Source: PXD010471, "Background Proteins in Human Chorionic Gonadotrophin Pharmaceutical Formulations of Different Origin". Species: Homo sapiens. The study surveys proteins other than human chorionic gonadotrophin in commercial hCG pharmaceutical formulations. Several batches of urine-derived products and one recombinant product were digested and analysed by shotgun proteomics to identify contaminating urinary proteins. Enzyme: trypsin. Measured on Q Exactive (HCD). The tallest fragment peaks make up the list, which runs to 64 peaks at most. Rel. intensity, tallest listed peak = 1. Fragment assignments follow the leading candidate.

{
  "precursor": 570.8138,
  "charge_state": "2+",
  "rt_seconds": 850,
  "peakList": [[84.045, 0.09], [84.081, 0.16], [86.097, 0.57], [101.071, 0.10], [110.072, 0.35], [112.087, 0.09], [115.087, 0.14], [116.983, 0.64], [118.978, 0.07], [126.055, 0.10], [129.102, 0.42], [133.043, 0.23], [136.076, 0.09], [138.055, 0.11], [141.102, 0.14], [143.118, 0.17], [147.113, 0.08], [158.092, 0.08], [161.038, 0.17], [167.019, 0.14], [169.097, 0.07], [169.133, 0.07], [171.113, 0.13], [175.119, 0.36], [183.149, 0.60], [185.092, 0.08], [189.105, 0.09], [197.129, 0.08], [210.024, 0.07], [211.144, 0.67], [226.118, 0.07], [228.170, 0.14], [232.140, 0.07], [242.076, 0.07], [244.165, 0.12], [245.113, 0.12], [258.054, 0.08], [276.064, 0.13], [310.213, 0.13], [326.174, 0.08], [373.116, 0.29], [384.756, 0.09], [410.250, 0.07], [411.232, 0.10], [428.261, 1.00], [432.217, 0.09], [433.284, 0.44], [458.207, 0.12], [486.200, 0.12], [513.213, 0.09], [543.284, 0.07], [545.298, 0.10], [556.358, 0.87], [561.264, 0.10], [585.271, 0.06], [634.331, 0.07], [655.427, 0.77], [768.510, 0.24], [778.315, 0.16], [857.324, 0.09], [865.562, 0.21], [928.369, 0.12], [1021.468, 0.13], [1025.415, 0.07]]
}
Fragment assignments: 428.261 = y(4); 556.358 = y(5); 655.427 = y(6); 211.144 = internal PL; 183.149 = internal PL-CO; 86.097 = imm. L/I; 433.284 = y(8)^2; 175.119 = y(1); 373.116 = b(3); 768.510 = y(7); 133.043 = a(1); 865.562 = y(8); 84.081 = imm. K-NH3; 228.170 = internal VK; 310.213 = internal PLV; 276.064 = b(2); 458.207 = a(4); 486.200 = b(4); 411.232 = y(4)-NH3; 384.756 = y(7)^2; 112.087 = imm. R-NH3; 258.054 = b(2)-H2O; 158.092 = y(1)-NH3; 197.129 = internal PV; 232.140 = y(2); 410.250 = y(4)-H2O; 169.133 = internal PV-CO; 585.271 = b(5)
Best candidate: C[Carbamidomethyl]DPLVKPVGR
Certainty: very strong
Not ruled out: -
Elemental formula: C49H85N15O14S; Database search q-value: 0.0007; Protein match: ADAMTS-like protein 2 (ADAMTSL2, Q86TH1); Protein positions: 890-899; Organism: Homo sapiens; Neutral mass: 1139.613 Da